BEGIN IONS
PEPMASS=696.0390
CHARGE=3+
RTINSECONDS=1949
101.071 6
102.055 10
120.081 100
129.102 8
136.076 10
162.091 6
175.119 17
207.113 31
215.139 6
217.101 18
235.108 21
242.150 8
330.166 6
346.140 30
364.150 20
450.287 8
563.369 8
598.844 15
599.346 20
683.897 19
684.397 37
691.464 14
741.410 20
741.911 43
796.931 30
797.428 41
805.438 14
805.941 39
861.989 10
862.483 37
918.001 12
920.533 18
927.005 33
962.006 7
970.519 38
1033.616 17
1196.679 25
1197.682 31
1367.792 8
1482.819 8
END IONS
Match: FSELQDGIYLNDKLFKR 0.99
Mods: none
Chemical formula: C96H148N24O28
Monoisotopic mass: 2085.0895 Da
Precursor error: +2.7 ppm
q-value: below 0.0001
From protein: Dipeptidyl carboxypeptidase (Celly_2846, F0RBL3)
Order not shown by the fragments: F1-S2, G7-I8, N11-D12, F15-K16
Interpreted peaks: 101.07 [Imm-Q]; 102.06 [Imm-E]; 120.08 [Imm-F]; 136.08 [Imm-Y]; 175.12 [y1]; 207.11 [a2]; 235.11 [b2]; 242.15 [internal LQ]; 330.17 [internal SEL]; 346.14 [b3-H2O]; 364.15 [b3]; 450.29 [y3]; 563.37 [y4]; 598.84 [y9^2]; 599.35 [y9^2 M+1]; 683.90 [y11^2]; 691.46 [y5]; 741.41 [y12^2]; 796.93 [y13-NH3^2]; 797.43 [y13-NH3^2 M+1]; 805.44 [y13^2]; 861.99 [y14^2]; 920.53 [y7]; 1033.62 [y8]; 1196.68 [y9]; 1197.68 [y9 M+1]

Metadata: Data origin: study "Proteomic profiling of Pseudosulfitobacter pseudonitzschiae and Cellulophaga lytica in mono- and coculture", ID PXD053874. The study's record names Cellulophaga lytica and Pseudosulfitobacter pseudonitzschiae. enzyme=trypsin. Instrument used: Orbitrap Exploris 480. Fragmentation used: HCD.